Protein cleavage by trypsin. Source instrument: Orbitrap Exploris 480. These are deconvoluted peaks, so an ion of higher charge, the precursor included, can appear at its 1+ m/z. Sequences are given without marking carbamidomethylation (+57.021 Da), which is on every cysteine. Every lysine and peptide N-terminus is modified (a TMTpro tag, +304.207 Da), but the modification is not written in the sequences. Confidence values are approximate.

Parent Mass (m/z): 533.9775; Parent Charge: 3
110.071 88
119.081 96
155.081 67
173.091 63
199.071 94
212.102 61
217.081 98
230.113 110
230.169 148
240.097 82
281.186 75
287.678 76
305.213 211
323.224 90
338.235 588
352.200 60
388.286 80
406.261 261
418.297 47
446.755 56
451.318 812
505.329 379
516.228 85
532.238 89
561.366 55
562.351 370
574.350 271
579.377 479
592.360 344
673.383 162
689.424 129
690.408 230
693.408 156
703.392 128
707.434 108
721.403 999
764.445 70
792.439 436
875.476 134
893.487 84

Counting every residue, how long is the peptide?
It contains 9 residues.

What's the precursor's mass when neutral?
1598.911 Da, found by subtracting 1.00728 from the m/z and multiplying the difference by 3.

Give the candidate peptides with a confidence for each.
TVSEATQQK
Confidence: 99%

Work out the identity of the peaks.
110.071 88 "?"
119.081 96 "?"
155.081 67 "int AT-18"
173.091 63 "int AT"
199.071 94 "int SE-18"
212.102 61 "int TQ-18"
217.081 98 "int SE"
230.113 110 "int TQ"
230.169 148 "?"
240.097 82 "?"
281.186 75 "?"
287.678 76 "?"
305.213 211 "whole tag"
323.224 90 "?"
338.235 588 "?"
352.200 60 "?"
388.286 80 "?"
406.261 261 "b1"
418.297 47 "?"
446.755 56 "?"
451.318 812 "y1"
505.329 379 "b2"
516.228 85 "?"
532.238 89 "?"
561.366 55 "y2-18"
562.351 370 "y2-17"
574.350 271 "b3-18"
579.377 479 "y2"
592.360 344 "b3"
673.383 162 "?"
689.424 129 "y3-18"
690.408 230 "y3-17"
693.408 156 "a4"
703.392 128 "b4-18"
707.434 108 "y3"
721.403 999 "b4"
764.445 70 "a5"
792.439 436 "b5"
875.476 134 "b6-18"
893.487 84 "b6"

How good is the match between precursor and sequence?
The m/z calculates to 533.9781, so the error is -1.1 ppm.

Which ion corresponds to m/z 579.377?
mz=579.377; ion=y2; description=the last 2 residues (QK), charge 1+

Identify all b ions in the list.
b1, b2, b3, b4, b5 and b6.